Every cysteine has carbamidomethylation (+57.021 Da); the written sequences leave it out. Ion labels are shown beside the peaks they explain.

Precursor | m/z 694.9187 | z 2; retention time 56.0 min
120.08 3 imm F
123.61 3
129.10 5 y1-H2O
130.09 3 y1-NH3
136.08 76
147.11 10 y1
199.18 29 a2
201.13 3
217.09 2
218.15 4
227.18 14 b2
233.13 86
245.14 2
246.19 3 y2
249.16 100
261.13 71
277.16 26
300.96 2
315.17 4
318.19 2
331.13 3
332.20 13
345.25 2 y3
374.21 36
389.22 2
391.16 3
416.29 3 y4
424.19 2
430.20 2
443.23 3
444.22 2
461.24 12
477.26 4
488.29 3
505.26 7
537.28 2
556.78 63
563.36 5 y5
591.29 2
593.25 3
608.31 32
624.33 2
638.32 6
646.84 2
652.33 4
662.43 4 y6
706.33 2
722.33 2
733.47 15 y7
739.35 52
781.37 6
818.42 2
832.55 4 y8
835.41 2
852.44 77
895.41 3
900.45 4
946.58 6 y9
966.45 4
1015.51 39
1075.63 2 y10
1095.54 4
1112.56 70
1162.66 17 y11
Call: ILSENVAVFAVVK
P(correct): 90%
Modifications: none; Chemical formula: C65H109N15O18; Monoisotopic mass: 1387.8075 Da; Mass error: +11.0 ppm; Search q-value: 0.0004; Stretches of unproven order: none
Apparently also in the isolation window: IYPYLMFENAK, charge 2, m/z 694.86; its peaks: y2 218.15 | b2 277.16 | y3 332.20 | b3 374.21 | y4 461.24 | b4 537.28 | y5 608.31 | y6 739.35 | y7 852.44 | y8 1015.51 | y9 1112.56

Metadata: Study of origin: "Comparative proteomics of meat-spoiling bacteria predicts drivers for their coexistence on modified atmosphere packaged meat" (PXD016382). The sample: material: bacterial cells; medium: meat simulation medium; time: exponential growth phase. Peptides were produced with trypsin as the protease. The measurements used Q Exactive HF-X as the mass spectrometer and HCD for fragmentation.